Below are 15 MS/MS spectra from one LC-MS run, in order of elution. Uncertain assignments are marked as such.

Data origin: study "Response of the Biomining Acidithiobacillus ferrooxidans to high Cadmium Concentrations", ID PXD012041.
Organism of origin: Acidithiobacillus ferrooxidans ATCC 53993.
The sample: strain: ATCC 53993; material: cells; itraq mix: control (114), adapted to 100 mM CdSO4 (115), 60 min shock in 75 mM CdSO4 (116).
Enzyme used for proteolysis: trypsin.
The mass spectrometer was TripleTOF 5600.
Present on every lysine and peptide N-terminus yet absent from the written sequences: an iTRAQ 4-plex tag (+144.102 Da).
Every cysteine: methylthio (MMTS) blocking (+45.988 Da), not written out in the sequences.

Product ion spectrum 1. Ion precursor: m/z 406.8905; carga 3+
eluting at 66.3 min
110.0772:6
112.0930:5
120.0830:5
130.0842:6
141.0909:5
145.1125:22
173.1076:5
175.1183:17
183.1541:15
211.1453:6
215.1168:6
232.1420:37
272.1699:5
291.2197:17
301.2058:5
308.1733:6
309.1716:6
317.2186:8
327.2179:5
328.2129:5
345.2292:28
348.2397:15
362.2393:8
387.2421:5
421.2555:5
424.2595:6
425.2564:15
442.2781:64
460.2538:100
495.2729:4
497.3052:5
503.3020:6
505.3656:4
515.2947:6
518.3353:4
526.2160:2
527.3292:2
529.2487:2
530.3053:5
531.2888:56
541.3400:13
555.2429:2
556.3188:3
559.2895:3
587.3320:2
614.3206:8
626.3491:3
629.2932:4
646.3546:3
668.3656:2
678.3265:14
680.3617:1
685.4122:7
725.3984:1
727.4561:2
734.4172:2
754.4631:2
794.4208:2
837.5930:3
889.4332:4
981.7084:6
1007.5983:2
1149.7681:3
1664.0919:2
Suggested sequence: SIDAM[+15.9949]VPIGR
Assignment confidence: 99%
Also possible: none close
Modifications: oxidation on M5; Chemical formula: C49[13C]3H91N14[15N]O16S; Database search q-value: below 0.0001; Precursor neutral mass: 1217.650 Da
Matched peaks:
b(3) 460.2538
y(4) 442.2781
b(4) 531.2888
b(1) 232.1420
b(2) 345.2292
y(1) 175.1183
y(4)-NH3 425.2564
b(5) 678.3265
y(5) 541.3400
y(2)-NH3 215.1168
internal PI 211.1453
b(2)-H2O 327.2179

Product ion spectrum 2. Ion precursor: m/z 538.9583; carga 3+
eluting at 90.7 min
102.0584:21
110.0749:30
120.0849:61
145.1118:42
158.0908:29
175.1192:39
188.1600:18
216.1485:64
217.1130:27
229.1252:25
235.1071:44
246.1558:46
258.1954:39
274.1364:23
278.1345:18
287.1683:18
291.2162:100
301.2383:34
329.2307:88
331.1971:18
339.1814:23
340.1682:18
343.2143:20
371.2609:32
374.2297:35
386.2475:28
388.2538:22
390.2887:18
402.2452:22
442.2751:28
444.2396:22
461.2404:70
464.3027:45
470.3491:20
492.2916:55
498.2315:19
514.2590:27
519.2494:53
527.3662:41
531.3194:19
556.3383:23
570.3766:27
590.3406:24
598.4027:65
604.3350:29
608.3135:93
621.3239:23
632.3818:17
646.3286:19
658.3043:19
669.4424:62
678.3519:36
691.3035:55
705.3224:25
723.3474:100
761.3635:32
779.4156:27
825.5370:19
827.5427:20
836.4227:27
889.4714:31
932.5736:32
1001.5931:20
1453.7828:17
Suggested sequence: LLVGAAVGVGDGTDAR
Assignment confidence: 99%
Also possible: none close
Modifications: only the fixed ones; Chemical formula: C66[13C]3H119N20[15N]O23; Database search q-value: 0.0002; Precursor neutral mass: 1613.853 Da
Matched peaks:
b(5) 598.4027
b(6) 669.4424
y(7) 691.3035
y(5) 519.2494
y(2) 246.1558
b(4) 527.3662
b(1) 258.1954
y(1) 175.1192
y(1)-NH3 158.0908
y(2)-NH3 229.1252
b(3) 470.3491
b(8) 825.5370

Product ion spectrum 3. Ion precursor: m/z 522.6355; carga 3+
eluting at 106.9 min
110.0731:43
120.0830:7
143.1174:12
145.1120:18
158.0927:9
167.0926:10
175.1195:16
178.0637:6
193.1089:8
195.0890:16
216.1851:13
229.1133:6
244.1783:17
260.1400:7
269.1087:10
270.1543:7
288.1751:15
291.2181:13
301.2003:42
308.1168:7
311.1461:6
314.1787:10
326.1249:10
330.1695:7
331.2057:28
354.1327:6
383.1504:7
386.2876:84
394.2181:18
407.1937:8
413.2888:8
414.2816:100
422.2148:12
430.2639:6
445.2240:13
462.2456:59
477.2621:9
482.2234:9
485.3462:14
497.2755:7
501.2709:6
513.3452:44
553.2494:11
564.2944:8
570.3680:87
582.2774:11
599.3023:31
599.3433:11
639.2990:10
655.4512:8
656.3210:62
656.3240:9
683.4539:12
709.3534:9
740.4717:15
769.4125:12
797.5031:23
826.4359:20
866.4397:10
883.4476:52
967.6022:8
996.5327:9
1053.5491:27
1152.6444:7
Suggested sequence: VGIVGLGGLGHMGVR
Assignment confidence: 99%
Also possible: none close
Modifications: only the fixed ones; Chemical formula: C66[13C]3H120N21[15N]O17S; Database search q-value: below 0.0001; Precursor neutral mass: 1564.885 Da
Matched peaks:
b(3) 414.2816
b(5) 570.3680
a(3) 386.2876
y(4) 462.2456
y(9) 883.4476
b(4) 513.3452
imm H 110.0731
b(2) 301.2003
y(5) 599.3023
y(3) 331.2057
y(11) 1053.5491
b(8) 797.5031
y(8) 826.4359
b(1) 244.1783
y(1) 175.1195
b(7) 740.4717
y(4)-NH3 445.2240
a(1) 216.1851
b(6) 683.4539
y(7) 769.4125
y(5)-NH3 582.2774
y(9)-NH3 866.4397
internal GHM 326.1249
y(6)-NH3 639.2990
y(3)-NH3 314.1787
y(10) 996.5327
y(1)-NH3 158.0927
y(6) 656.3240
b(10) 967.6022
internal GHMG 383.1504
y(12) 1152.6444

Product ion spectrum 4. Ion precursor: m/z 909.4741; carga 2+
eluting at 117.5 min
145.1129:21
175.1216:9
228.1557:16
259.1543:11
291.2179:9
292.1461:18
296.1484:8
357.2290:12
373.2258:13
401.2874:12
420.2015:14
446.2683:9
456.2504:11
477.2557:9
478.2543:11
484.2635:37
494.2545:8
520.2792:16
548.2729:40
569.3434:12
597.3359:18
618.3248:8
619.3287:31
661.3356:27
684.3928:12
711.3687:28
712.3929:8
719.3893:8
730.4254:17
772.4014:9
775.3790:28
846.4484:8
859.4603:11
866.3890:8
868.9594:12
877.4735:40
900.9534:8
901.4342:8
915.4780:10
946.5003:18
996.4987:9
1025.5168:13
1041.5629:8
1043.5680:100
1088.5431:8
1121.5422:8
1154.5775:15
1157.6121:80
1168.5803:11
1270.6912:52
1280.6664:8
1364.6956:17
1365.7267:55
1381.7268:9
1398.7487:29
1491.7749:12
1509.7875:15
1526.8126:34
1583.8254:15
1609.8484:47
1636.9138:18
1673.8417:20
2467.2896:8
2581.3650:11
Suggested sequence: M[+15.9949]QQLNPSEISELIR
Assignment confidence: 99%
Also possible: none close
Modifications: oxidation on M1; Chemical formula: C74[13C]3H132N21[15N]O26S; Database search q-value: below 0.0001; Precursor neutral mass: 1816.934 Da
Matched peaks:
y(9) 1043.5680
y(10) 1157.6121
y(11) 1270.6912
p-CH4SO 2+ 877.4735
b(3)-CH4SO 484.2635
y(13) 1526.8126
y(12) 1398.7487
b(5) 775.3790
b(4) 661.3356
b(1) 292.1461
y(13)-NH3 1509.7875
b(2) 420.2015
y(3) 401.2874
y(12)-NH3 1381.7268
y(1) 175.1216
p-NH3 2+ 900.9534

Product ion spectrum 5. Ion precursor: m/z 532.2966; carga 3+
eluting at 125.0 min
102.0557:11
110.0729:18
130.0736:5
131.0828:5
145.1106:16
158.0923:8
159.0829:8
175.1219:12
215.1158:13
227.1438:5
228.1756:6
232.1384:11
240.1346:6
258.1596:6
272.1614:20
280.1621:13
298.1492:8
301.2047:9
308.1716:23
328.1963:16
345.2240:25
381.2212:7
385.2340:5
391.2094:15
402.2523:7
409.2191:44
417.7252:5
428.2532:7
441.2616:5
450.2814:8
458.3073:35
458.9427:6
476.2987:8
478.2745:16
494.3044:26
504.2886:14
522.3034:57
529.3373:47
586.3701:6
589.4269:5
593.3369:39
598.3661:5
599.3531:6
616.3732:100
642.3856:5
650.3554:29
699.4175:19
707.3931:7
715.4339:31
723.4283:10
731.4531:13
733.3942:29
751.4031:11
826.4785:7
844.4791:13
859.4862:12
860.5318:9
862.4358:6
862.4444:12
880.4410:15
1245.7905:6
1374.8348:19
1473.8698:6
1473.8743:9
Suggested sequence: YTLAGTEVSALLGR
Assignment confidence: 99%
Also possible: none close
Modifications: only the fixed ones; Chemical formula: C68[13C]3H119N18[15N]O22; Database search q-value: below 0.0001; Precursor neutral mass: 1593.868 Da
Matched peaks:
y(6) 616.3732
b(3) 522.3034
y(5) 529.3373
b(2) 409.2191
b(4) 593.3369
y(4) 458.3073
y(7) 715.4339
b(6)-H2O 733.3942
b(5) 650.3554
a(3) 494.3044
y(3) 345.2240
b(1) 308.1716
y(3)-NH3 328.1963
b(2)-H2O 391.2094
b(7) 880.4410
b(3)-H2O 504.2886
y(2)-NH3 215.1158
y(8) 844.4791
b(7)-H2O 862.4444
y(1) 175.1219
imm E 102.0557
y(2) 232.1384
b(6) 751.4031
y(1)-NH3 158.0923
y(8)-H2O 826.4785
a(2) 381.2212
y(6)-NH3 599.3531
y(6)-H2O 598.3661

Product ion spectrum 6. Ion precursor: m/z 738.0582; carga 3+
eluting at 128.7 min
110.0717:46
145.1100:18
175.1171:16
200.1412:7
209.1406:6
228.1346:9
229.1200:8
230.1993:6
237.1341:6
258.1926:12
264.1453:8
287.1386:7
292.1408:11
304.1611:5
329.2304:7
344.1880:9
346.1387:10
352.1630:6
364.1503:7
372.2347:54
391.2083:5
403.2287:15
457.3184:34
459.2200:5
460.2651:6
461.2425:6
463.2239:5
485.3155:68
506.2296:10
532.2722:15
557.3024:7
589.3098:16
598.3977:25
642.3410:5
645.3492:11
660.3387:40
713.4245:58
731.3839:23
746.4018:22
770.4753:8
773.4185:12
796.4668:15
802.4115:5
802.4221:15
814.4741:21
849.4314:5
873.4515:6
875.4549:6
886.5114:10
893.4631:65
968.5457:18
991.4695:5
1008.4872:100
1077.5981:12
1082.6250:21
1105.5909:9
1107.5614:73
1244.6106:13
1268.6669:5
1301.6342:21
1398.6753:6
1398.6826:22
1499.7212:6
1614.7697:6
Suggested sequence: INIIDTPGHVDFTIEVER
Assignment confidence: 99%
Also possible: none close
Modifications: only the fixed ones; Chemical formula: C96[13C]3H158N25[15N]O31; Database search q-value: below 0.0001; Precursor neutral mass: 2211.153 Da
Matched peaks:
y(8) 1008.4872
y(9) 1107.5614
b(3) 485.3155
y(7) 893.4631
b(5) 713.4245
b(2) 372.2347
imm H 110.0717
b(11) 2+ 660.3387
a(3) 457.3184
b(4) 598.3977
y(12) 1398.6826
y(6) 746.4018
b(6) 814.4741
y(11) 1301.6342
b(8) 968.5457
y(1) 175.1171
y(3) 403.2287
b(6)-H2O 796.4668
y(4) 532.2722
y(10) 1244.6106
b(1) 258.1926
y(5) 645.3492
internal PGHVD 506.2296
b(9) 1105.5909
y(2)-NH3 287.1386
y(14) 1614.7697
a(1) 230.1993
y(13) 1499.7212
internal HV 237.1341
y(7)-H2O 875.4549
y(2) 304.1611
y(8)-NH3 991.4695

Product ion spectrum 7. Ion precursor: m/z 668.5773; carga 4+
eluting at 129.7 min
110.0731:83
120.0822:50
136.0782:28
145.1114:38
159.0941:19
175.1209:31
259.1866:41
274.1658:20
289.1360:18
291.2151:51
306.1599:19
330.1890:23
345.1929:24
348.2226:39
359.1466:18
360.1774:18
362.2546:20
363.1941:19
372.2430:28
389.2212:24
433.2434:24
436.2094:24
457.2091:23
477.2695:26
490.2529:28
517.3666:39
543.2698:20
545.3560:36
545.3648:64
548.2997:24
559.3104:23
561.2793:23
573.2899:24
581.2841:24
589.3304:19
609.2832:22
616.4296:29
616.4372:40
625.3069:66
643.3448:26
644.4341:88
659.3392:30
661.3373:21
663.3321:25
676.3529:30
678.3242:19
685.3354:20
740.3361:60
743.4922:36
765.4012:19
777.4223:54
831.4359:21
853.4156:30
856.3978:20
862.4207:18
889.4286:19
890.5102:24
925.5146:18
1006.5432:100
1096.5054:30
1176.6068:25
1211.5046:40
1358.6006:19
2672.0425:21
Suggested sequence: KGAVVCNIGHFDNEIDTAFMR
Assignment confidence: 99%
Also possible: none close
Modifications: only the fixed ones; Chemical formula: C110[13C]6H183N31[15N]2O33S3; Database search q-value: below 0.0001; Precursor neutral mass: 2670.280 Da
Matched peaks:
b(7) 1006.5432
b(4) 644.4341
imm H 110.0731
y(5) 625.3069
b(3) 545.3648
y(6) 740.3361
imm F 120.0822
a(4) 616.4372
a(3) 517.3666
b(5) 743.4922
y(1) 175.1209
y(9) 1096.5054
y(7) 853.4156
y(3)-NH3 436.2094
y(11) 1358.6006
y(2) 306.1599
y(2)-NH3 289.1360

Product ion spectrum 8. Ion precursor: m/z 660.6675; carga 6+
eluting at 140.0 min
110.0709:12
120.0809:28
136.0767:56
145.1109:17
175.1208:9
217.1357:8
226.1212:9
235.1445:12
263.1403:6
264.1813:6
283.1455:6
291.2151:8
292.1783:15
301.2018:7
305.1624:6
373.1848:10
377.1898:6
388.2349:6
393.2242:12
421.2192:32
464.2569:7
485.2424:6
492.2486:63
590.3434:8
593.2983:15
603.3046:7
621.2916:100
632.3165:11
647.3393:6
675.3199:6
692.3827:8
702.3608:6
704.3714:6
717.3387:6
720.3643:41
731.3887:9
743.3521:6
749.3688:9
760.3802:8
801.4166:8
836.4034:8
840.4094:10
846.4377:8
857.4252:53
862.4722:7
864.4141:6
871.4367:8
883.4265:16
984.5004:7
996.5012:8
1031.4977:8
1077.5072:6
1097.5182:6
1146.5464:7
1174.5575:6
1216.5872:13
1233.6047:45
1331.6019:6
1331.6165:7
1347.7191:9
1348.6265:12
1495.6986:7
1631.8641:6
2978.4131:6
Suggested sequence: FEAEVYVLSKEEGGRHTPFFNGYRPQFYFR
Assignment confidence: 90%
Also possible: none close
Modifications: only the fixed ones; Chemical formula: C181[13C]6H264N46[15N]2O48; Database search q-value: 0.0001; Precursor neutral mass: 3957.961 Da
Matched peaks:
b(4) 621.2916
b(3) 492.2486
imm Y 136.0767
y(6) 857.4252
y(9) 1233.6047
b(5) 720.3643
b(2) 421.2192
imm F 120.0809
b(6) 883.4265
a(4) 593.2983
b(1) 292.1783
y(9)-NH3 1216.5872
imm H 110.0709
a(2) 393.2242
y(4) 632.3165
internal PQF 373.1848
y(6)-NH3 840.4094
y(1) 175.1208
y(5) 760.3802
b(20) 3+ 871.4367
y(7)-NH3 996.5012
a(3) 464.2569
y(3) 485.2424
internal GYR 377.1898
y(2)-NH3 305.1624
y(5)-NH3 743.3521
b(5)-H2O 702.3608
a(1) 264.1813

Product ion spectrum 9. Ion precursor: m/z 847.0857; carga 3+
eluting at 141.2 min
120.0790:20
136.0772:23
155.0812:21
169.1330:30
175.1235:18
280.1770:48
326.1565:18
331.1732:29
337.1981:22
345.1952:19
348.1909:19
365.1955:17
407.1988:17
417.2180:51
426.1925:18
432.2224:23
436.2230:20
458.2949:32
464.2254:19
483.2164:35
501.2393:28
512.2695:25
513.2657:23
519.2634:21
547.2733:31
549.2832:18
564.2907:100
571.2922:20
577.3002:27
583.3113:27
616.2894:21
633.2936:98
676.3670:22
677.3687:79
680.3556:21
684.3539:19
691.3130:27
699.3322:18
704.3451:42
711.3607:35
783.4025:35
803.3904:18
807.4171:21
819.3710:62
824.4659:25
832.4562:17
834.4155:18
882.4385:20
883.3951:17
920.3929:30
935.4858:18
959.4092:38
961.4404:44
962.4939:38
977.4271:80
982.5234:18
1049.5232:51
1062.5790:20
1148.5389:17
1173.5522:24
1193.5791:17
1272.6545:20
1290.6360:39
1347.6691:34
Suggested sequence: M[+15.9949]PSAVGYQPTLAEEM[+15.9949]GRLQER
Assignment confidence: 30%
Also possible: none of these (prob. 70%)
Precursor neutral mass: 2538.235 Da
Matched peaks:
y(11) 1347.6691
b(4) 547.2733
imm Y 136.0772
y(3) 432.2224

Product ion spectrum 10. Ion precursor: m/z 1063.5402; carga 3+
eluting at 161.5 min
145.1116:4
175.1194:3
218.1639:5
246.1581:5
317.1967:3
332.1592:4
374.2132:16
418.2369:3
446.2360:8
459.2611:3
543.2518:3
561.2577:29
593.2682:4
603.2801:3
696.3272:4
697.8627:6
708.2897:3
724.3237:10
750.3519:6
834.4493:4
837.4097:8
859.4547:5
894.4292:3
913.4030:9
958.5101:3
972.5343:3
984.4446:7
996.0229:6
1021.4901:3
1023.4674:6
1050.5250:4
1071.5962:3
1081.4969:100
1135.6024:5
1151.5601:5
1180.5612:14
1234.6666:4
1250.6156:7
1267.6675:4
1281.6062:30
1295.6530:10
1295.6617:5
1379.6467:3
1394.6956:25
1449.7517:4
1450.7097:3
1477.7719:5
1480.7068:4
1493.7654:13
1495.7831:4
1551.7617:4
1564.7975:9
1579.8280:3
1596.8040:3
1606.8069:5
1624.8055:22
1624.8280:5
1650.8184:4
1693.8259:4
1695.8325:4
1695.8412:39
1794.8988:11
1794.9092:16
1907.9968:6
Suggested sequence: TAEDYLGEKVTEAVITVPAYFNDAQR
Assignment confidence: 99%
Also possible: none close
Modifications: only the fixed ones; Chemical formula: C137[13C]6H222N34[15N]2O46; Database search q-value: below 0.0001; Precursor neutral mass: 3187.599 Da
Matched peaks:
y(9) 1081.4969
b(13) 1695.8412
y(11) 1281.6062
b(4) 561.2577
y(12) 1394.6956
b(14) 1794.9092
y(3) 374.2132
y(10) 1180.5612
y(13) 1493.7654
y(16) 1794.8988
b(5) 724.3237
y(7) 913.4030
y(14) 1564.7975
b(6) 837.4097
b(3) 446.2360
y(8) 984.4446
b(10) 2+ 697.8627
y(6) 750.3519
b(16)-H2O 2+ 996.0229
b(15) 1907.9968
b(8) 1023.4674
b(1) 246.1581
b(11)-H2O 1477.7719
b(12) 1624.8280
b(9) 1295.6617
b(12)-H2O 1606.8069
a(1) 218.1639
b(11) 1495.7831
y(15) 1693.8259
internal PAY 332.1592
a(5) 696.3272
internal PAYFN 593.2682
a(9) 1267.6675
b(7) 894.4292
internal PAYFND 708.2897
y(5) 603.2801
b(2) 317.1967
a(3) 418.2369
b(4)-H2O 543.2518
y(1) 175.1194

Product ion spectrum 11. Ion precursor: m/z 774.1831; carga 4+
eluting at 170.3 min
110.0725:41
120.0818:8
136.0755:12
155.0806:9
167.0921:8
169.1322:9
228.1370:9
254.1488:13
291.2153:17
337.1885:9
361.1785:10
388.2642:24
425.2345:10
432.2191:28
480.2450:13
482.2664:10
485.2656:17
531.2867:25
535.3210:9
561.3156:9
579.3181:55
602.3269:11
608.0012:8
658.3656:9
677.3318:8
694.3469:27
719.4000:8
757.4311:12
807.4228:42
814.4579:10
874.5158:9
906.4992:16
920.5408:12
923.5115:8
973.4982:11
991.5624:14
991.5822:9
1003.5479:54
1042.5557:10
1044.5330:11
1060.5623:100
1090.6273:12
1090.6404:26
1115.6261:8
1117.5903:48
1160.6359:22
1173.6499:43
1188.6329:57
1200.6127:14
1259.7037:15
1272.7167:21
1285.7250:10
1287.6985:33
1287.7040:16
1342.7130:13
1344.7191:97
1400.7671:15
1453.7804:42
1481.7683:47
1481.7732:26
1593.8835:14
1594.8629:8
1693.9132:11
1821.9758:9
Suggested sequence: SEAVAKENAVGHIVQVIGPVIDVAFSR
Assignment confidence: 99%
Also possible: none close
Modifications: only the fixed ones; Chemical formula: C133[13C]6H229N37[15N]2O40; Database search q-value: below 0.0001; Precursor neutral mass: 3092.703 Da
Matched peaks:
y(10) 1060.5623
b(11) 1344.7191
b(9) 1188.6329
y(5) 579.3181
b(7) 1003.5479
b(8) 1117.5903
y(11) 1173.6499
y(7) 807.4228
a(12) 1453.7804
imm H 110.0725
b(3) 432.2191
y(6) 694.3469
b(12) 1481.7732
b(4) 531.2867
a(9) 1160.6359
y(12) 1272.7167
b(10) 1287.7040
y(8) 906.4992
a(10) 1259.7037
y(13) 1400.7671
internal GPV 254.1488
y(4) 480.2450
b(14) 1693.9132
b(5) 602.3269
internal PVID 425.2345
b(2) 361.1785
y(10)-H2O 1042.5557
internal GP 155.0806
y(5)-H2O 561.3156
b(6) 874.5158
b(15) 1821.9758
imm F 120.0818
b(15) 3+ 608.0012
b(13) 1594.8629
y(6)-NH3 677.3318

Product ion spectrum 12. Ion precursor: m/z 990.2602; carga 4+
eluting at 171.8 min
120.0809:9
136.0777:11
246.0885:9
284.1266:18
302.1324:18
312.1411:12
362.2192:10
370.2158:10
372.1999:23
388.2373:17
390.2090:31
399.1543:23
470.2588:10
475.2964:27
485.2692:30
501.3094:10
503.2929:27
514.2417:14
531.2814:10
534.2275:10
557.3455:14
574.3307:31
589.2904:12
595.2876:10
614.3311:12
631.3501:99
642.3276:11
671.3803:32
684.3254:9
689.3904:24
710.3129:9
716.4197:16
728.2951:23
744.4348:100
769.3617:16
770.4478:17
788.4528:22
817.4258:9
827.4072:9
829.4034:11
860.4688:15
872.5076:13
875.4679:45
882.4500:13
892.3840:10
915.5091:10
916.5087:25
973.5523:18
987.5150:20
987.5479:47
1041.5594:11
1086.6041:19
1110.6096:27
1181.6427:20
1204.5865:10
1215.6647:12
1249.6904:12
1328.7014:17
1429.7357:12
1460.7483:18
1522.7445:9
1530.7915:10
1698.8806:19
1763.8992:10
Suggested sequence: VGSITSVQAVYVPADDLTDPSPATTFAHLDATVVLSR
Assignment confidence: 90%
Also possible: none close
Modifications: only the fixed ones; Chemical formula: C173[13C]3H281N44[15N]O58; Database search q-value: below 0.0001; Precursor neutral mass: 3957.012 Da
Matched peaks:
b(9) 987.5479
b(6)-H2O 671.3803
y(10) 1110.6096
b(8) 916.5087
b(6) 689.3904
b(7) 788.4528
y(11) 1181.6427
y(16) 1698.8806
b(10) 1086.6041
y(9) 973.5523
y(12) 1328.7014
b(7)-H2O 770.4478
y(8) 860.4688
b(11) 1249.6904
internal PATTFA 589.2904
b(4) 501.3094
y(14) 1530.7915
b(3)-H2O 370.2158
imm F 120.0809

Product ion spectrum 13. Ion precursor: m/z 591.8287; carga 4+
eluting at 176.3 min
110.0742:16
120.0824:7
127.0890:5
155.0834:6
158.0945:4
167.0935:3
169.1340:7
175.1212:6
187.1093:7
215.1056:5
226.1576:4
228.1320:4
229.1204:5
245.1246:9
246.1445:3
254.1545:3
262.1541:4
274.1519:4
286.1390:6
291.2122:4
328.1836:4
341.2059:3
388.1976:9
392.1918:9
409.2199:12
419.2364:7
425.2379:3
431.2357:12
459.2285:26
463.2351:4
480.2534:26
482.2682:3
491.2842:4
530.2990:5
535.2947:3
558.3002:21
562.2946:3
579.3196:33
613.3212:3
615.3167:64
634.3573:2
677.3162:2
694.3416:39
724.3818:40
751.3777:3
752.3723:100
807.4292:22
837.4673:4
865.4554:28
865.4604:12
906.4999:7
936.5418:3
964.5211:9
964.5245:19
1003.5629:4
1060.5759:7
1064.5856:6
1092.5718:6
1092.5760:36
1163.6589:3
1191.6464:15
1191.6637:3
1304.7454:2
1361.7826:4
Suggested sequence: ENAVGHIVQVIGPVIDVAFSR
Assignment confidence: 99%
Also possible: none close
Modifications: only the fixed ones; Chemical formula: C104[13C]3H174N29[15N]O30; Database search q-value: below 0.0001; Precursor neutral mass: 2363.286 Da
Matched peaks:
b(6) 752.3723
b(5) 615.3167
a(6) 724.3818
y(6) 694.3416
b(9) 1092.5760
y(5) 579.3196
y(4) 480.2534
b(3) 459.2285
y(7) 807.4292
b(4) 558.3002
b(8) 964.5245
imm H 110.0742
y(3) 409.2199
b(7) 865.4604
a(3) 431.2357
y(3)-NH3 392.1918
b(2) 388.1976
y(2)-NH3 245.1246
imm F 120.0824
y(8) 906.4999
y(10) 1060.5759
a(9) 1064.5856
internal DVA 286.1390
y(1) 175.1212
b(12) 1361.7826
b(1) 274.1519
internal VQ 228.1320
internal VID 328.1836
y(2) 262.1541
y(9) 1003.5629
a(7) 837.4673
y(4)-NH3 463.2351
y(1)-NH3 158.0945
a(10) 1163.6589
internal PVID 425.2379
y(5)-NH3 562.2946
b(10) 1191.6637
y(6)-NH3 677.3162
b(11) 1304.7454

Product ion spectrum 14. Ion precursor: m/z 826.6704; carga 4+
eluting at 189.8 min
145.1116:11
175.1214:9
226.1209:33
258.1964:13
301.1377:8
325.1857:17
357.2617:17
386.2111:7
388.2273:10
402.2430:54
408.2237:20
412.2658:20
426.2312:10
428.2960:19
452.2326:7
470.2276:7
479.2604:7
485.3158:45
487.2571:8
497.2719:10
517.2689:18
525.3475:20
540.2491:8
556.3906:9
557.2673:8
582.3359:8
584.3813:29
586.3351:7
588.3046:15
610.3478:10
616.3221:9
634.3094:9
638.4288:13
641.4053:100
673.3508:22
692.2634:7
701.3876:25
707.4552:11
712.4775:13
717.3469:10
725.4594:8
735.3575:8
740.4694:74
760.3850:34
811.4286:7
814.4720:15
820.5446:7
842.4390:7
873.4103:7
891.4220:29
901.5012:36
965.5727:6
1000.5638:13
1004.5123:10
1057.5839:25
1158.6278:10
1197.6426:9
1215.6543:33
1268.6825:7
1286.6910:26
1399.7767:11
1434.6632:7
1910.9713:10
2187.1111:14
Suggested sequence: APVILSLAESQLEHYDFELLMSGVEAAAR
Assignment confidence: 90%
Also possible: none close
Modifications: only the fixed ones; Chemical formula: C145[13C]3H235N36[15N]O46S; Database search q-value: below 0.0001; Precursor neutral mass: 3302.652 Da
Matched peaks:
y(8) 760.3850
y(9) 891.4220
y(7) 673.3508
b(3) 412.2658
b(4) 525.3475
y(5) 517.2689
b(18) 2187.1111
b(5) 638.4288
b(6)-H2O 707.4552
b(16) 1910.9713
y(4) 388.2273
y(10) 1004.5123
y(1) 175.1214
internal ELLM 487.2571
b(6) 725.4594
y(9)-H2O 873.4103
b(7)-H2O 820.5446
Another precursor seems to contribute: IVAGVGVPQVTAISNVANALAGTGVSLIADGGIR, charge 4, m/z 826.96; its peaks: b(2) 357.2617, y(4) 402.2430, b(3) 428.2960, b(4) 485.3158, b(5) 584.3813, y(6) 588.3046, b(6) 641.4053, y(7) 701.3876, b(7) 740.4694, y(8) 814.4720, y(9) 901.5012, y(10) 1000.5638, y(13) 1215.6543, y(14) 1286.6910, y(15) 1399.7767

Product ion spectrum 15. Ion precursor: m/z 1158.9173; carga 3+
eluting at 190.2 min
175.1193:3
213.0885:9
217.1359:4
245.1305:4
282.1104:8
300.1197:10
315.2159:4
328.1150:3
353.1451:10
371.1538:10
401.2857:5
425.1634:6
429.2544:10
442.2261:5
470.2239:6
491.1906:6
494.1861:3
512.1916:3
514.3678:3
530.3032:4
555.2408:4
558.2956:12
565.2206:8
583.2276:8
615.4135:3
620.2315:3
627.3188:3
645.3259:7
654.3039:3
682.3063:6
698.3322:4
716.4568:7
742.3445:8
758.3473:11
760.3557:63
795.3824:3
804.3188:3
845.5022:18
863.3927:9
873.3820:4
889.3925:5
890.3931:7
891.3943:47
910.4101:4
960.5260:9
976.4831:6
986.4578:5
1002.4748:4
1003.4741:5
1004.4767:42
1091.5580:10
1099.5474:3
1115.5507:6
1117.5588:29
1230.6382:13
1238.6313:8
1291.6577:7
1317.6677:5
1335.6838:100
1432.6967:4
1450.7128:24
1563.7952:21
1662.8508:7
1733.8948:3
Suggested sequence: GINESDMILLPDPDSAVLDPFMDETTLLLR
Assignment confidence: 99%
Also possible: none close
Modifications: only the fixed ones; Chemical formula: C150[13C]3H248N35[15N]O51S2; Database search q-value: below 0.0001; Precursor neutral mass: 3473.730 Da
Matched peaks:
y(11) 1335.6838
b(6) 760.3557
b(7) 891.3943
b(8) 1004.4767
b(9) 1117.5588
y(12) 1450.7128
y(13) 1563.7952
y(7) 845.5022
b(10) 1230.6382
b(4) 558.2956
b(3) 429.2544
y(9) 1091.5580
internal PDSA 371.1538
y(8) 960.5260
a(7) 863.3927
y(10) 1238.6313
b(6)-H2O 742.3445
internal PDPDSA 583.2276
y(6) 716.4568
b(5) 645.3259
y(14) 1662.8508
a(8) 976.4831
internal DPFM 491.1906
internal PDPD 425.1634
internal PDSAV 470.2239
y(11)-H2O 1317.6677
y(3) 401.2857
b(8)-H2O 986.4578
b(2) 315.2159
b(7)-H2O 873.3820
a(4) 530.3032
y(12)-H2O 1432.6967
internal MI-CO 217.1359
internal MI 245.1305
y(1) 175.1193
b(9)-H2O 1099.5474
y(5) 615.4135
internal PFMDE 620.2315
b(5)-H2O 627.3188
y(4) 514.3678
y(15) 1733.8948
internal PDPDS 512.1916